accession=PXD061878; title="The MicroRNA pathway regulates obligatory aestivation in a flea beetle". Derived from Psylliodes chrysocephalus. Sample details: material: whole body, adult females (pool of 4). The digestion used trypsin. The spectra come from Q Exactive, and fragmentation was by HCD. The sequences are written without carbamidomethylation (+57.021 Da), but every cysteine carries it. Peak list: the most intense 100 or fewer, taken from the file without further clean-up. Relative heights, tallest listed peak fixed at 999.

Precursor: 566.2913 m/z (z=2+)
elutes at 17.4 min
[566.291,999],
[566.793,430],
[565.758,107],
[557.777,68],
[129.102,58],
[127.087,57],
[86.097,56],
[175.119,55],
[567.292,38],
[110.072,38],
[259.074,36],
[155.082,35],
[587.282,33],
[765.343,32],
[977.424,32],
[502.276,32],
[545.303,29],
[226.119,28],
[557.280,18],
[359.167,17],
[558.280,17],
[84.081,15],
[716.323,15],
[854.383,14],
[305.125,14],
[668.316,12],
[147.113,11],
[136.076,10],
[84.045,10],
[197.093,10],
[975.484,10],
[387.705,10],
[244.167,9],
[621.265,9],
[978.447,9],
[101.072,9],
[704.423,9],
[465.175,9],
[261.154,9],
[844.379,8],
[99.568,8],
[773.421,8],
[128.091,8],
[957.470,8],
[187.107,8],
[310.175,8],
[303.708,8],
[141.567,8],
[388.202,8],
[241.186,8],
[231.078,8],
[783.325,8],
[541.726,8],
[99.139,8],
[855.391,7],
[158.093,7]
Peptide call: RSDLDEQLR [0.99]
Formula: C45H78N16O18
Precursor mass error: +0.0 ppm
Bonds covered: 6 of 8
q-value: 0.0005
From protein: Troponin T (PSYICH_LOCUS3557, A0A9P0CMD6)
Precursor neutral mass: 1130.568 Da
Order not shown by the fragments: S2-D3, L4-D5
Fragment matches: y1 (175.119), y4 (545.303), y6 (773.421), y8 (975.484), b3 (359.167), b5 (587.282), b6 (716.323), b7 (844.379), b8 (957.470), y1-NH3 (158.093), precursor-H2O++ (557.280), precursor-NH3++ (557.777), precursor++ (566.291), imm. E-H2O (84.045), imm. L/I (86.097), imm. Q (101.072), precursor-NH3++ isotope (558.280), precursor++ isotope (566.793), precursor++ 2nd isotope (567.292)